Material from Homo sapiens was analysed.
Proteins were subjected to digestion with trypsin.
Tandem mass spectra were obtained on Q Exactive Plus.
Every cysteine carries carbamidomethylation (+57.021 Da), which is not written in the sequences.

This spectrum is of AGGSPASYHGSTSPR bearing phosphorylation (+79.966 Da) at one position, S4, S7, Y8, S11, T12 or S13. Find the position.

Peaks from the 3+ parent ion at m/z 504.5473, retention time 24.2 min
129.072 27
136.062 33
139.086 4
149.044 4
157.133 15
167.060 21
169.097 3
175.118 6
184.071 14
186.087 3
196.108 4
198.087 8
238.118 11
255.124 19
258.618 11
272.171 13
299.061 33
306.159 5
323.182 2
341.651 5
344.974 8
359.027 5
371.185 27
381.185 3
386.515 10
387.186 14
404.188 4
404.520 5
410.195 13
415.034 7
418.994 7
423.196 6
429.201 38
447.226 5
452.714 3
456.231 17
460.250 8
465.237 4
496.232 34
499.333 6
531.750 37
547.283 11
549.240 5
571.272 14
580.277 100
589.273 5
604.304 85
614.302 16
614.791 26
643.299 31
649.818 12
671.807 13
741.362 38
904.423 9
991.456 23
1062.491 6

S4, not S7, is consistent with y9(2+) at 496.232, y10(2+) at 531.750 and y11(2+) at 580.277. A fit to y9(2+) at 496.232, y10(2+) at 531.750 and y11(2+) at 580.277 is obtained with S4 and not with Y8. A fit to y11(2+) at 580.277, y6 at 604.304 and y7 at 741.362 is obtained with S4 and not with S11. The location is S4: AGGS(+79.97)PASYHGSTSPR.

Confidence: 99%
Annotation: y1 = 175.118, y2 = 272.171, y4 = 460.250, y5 = 547.283, y6 = 604.304, y7 = 741.362, y7(2+) = 371.185, y8 = 904.423, y8(2+) = 452.714, y9 = 991.456, y9(2+) = 496.232, y10 = 1062.491, y10(2+) = 531.750, y11(2+) = 580.277, b3 = 186.087, y11-H2O(2+) = 571.272, y12-H3PO4(2+) = 614.791, y13-H3PO4(2+) = 643.299, y14-H3PO4(2+) = 671.807, b6-H3PO4 = 423.196, int. PA = 169.097